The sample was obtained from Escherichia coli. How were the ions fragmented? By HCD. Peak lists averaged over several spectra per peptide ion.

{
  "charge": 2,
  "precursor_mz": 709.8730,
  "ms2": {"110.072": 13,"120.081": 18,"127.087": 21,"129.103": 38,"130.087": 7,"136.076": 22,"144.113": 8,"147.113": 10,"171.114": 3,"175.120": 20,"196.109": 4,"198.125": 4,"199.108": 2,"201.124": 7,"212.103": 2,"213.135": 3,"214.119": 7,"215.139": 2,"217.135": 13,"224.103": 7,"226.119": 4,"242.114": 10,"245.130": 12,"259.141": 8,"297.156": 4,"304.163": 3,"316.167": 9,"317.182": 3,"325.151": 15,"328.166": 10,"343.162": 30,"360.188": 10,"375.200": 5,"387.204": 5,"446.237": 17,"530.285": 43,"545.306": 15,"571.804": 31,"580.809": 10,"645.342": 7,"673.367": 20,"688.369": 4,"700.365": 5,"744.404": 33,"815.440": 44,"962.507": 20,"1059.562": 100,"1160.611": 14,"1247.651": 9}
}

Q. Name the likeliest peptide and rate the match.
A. KS[Carbamyl]TPFAAQVAAER (very strong, 99%)

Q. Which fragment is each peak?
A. 120.081 immonium F | 171.114 int(VA) | 175.120 y1 | 199.108 int(TP) | 217.135 int(PF-CO) | 242.114 b2-NH3 | 245.130 int(PF) | 259.141 b2 | 304.163 y2 | 316.167 int(PFA) | 343.162 b3-NH3 | 360.188 b3 | 375.200 y3 | 387.204 int(PFAA) | 446.237 y4 | 530.285 y10²⁺ | 545.306 y5 | 571.804 y11-H2O²⁺ | 580.809 y11²⁺ | 673.367 y6 | 744.404 y7 | 815.440 y8 | 962.507 y9 | 1059.562 y10 | 1160.611 y11